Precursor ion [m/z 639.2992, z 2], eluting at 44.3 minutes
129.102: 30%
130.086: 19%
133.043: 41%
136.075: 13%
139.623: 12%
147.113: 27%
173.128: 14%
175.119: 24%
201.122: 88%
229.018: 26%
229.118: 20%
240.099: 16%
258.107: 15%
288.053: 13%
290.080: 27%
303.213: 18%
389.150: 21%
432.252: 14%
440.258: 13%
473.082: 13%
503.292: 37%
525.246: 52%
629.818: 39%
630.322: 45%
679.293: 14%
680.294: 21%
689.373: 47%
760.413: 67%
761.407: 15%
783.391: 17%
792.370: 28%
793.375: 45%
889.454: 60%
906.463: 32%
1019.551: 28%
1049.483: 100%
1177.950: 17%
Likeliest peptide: DIC(+57.02)EAWAEKR
How sure: almost certain, 99%
Mods: carbamidomethylation on C3; Elemental formula: C54H84N16O18S; Calculated monoisotopic mass: 1276.5870 Da; Explained intensity: 55%; Precursor neutral mass: 1276.584 Da
Fragment annotation: 175.119 y(1) | 303.213 y(2) | 432.252 y(3) | 503.292 y(4) | 689.373 y(5) | 760.413 y(6) | 889.454 y(7) | 1049.483 y(8) | 525.246 y(8)++ | 229.118 b(2) | 389.150 b(3) | 201.122 a(2) | 290.080 internal-C(+57.02)E | 133.043 Imm-C(cam)

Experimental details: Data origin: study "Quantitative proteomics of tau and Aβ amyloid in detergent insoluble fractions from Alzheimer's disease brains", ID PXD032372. Origin (species): Homo sapiens. Sample conditions: material: frontal cortex; clinical group: Alzheimer's disease. Protease for the digest: trypsin. Instrument: Orbitrap Eclipse, HCD.